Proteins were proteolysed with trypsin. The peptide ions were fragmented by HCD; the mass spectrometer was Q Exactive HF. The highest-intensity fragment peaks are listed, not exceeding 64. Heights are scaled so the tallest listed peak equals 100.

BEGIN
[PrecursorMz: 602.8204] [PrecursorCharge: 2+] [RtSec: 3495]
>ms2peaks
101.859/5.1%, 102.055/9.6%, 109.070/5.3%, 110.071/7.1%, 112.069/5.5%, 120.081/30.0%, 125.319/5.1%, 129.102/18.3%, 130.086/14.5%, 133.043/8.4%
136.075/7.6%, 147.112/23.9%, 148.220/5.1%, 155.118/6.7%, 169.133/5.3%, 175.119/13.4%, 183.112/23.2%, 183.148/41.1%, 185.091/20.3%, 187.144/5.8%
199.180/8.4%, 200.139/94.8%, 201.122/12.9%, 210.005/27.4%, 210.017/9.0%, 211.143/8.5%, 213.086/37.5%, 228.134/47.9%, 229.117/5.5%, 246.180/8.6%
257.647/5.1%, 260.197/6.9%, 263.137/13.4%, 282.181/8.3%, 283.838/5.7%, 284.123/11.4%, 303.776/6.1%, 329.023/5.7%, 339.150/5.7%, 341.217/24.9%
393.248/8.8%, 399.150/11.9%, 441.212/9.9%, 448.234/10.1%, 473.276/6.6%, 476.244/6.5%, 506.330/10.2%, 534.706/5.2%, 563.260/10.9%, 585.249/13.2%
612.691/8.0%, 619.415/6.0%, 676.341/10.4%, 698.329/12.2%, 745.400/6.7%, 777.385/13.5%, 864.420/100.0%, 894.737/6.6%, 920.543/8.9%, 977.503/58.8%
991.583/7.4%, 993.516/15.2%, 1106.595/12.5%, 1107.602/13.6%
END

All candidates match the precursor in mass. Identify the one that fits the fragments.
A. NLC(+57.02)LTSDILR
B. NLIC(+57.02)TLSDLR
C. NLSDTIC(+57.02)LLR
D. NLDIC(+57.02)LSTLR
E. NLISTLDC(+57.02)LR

E fits best. Series b and y, matched ions: 3 for A, 5 for B, 3 for C, 3 for D and 9 for E.

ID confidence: almost certain
Annotation:
175.119	y1
448.234	y3
563.260	y4
676.341	y5
777.385	y6
864.420	y7
977.503	y8
228.134	b2
341.217	b3
200.139	a2
133.043	imm. C(cam)